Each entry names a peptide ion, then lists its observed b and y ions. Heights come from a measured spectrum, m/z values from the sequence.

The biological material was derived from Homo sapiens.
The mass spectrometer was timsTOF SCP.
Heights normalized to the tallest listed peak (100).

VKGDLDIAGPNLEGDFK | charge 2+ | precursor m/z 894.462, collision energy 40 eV
294.181 : 93 = y2; 400.219 : 76 = b4; 466.230 : 78 = y4;
513.303 : 90 = b5; 628.330 : 66 = b6; 708.356 : 94 = y6;
741.414 : 100 = b7; 812.451 : 33 = b8; 869.473 : 44 = b9;
966.525 : 79 = b10; 976.473 : 90 = y9; 1047.510 : 44 = y10;
1080.568 : 57 = b11; 1160.595 : 25 = y11

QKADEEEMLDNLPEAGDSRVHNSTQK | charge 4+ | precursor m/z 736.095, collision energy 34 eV
328.198 : 18 = b3; 376.219 : 26 = y3; 407.214 : 36 = y7²⁺;
415.680 : 49 = b7²⁺; 463.251 : 22 = y4; 481.200 : 76 = b8²⁺;
528.781 : 38 = y9²⁺; 537.742 : 28 = b9²⁺; 572.267 : 61 = b5;
577.294 : 41 = y5; 595.256 : 29 = b10²⁺; 614.805 : 57 = y11²⁺;
650.324 : 25 = y12²⁺; 652.277 : 36 = b11²⁺; 701.310 : 41 = b6;
708.819 : 42 = b12²⁺; 714.353 : 29 = y6; 714.845 : 50 = y13²⁺;
757.346 : 38 = b13²⁺; 763.371 : 100 = y14²⁺; 813.421 : 25 = y7;
819.913 : 28 = y15²⁺; 830.353 : 56 = b7; 876.935 : 36 = y16²⁺;
885.896 : 42 = b16²⁺; 934.448 : 18 = y17²⁺; 961.393 : 15 = b8;
990.990 : 16 = y18²⁺; 1056.554 : 26 = y9; 1171.581 : 13 = y10;
1189.504 : 12 = b10; 1283.577 : 18 = b23²⁺; 1303.547 : 23 = b11

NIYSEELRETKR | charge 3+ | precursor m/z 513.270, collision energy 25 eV
228.134 : 21 = b2; 391.198 : 19 = b3; 401.748 : 15 = y6²⁺;
466.270 : 21 = y7²⁺; 503.254 : 29 = b8²⁺; 530.791 : 23 = y8²⁺;
533.304 : 17 = y4; 574.307 : 68 = y9²⁺; 655.839 : 100 = y10²⁺;
712.381 : 22 = y11²⁺; 736.315 : 10 = b6